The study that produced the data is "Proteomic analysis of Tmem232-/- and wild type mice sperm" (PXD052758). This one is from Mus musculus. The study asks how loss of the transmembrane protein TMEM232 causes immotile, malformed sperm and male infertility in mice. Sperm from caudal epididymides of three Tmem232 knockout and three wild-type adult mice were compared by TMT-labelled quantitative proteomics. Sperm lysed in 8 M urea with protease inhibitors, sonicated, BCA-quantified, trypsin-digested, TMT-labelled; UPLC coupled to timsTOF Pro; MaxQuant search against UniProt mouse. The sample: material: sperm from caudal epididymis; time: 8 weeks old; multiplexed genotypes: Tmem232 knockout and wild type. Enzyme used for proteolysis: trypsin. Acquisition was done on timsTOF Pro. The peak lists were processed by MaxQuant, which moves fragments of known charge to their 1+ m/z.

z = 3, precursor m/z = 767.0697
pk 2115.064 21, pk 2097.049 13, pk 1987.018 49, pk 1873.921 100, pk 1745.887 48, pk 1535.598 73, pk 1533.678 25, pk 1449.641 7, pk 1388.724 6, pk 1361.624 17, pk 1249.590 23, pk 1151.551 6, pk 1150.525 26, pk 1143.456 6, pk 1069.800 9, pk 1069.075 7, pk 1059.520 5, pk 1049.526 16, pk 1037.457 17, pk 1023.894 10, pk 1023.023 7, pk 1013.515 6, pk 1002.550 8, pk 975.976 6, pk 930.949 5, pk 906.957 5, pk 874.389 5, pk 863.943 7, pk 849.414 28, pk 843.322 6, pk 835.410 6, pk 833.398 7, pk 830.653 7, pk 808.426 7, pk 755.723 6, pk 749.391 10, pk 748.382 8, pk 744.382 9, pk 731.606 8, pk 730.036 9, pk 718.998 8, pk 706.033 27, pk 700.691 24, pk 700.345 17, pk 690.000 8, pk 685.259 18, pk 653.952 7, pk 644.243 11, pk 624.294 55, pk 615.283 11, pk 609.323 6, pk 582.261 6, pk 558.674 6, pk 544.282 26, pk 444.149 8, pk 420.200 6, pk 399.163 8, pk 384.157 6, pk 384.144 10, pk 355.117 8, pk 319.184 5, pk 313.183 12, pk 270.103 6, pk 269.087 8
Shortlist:
1. IAQLEEQVEQEAREKQAATK | 90%
PTMs: none
Molecular formula: C96H163N29O36
Precursor error: +2.5 ppm
Share of listed intensity explained: 27%
Species: Mus musculus
Neutral mass: 2298.187 Da
Fragment assignments: 1002.550 y9 | 1388.724 y12 | 744.382 y13(2+) | 808.426 y14(2+) | 1873.921 y16 | 1987.018 y17 | 2115.064 y18 | 313.183 b3 | 863.943 y15-H2O(2+) | 2097.049 y18-H2O | 1049.526 y18-NH3(2+) | 1151.551 b10-NH3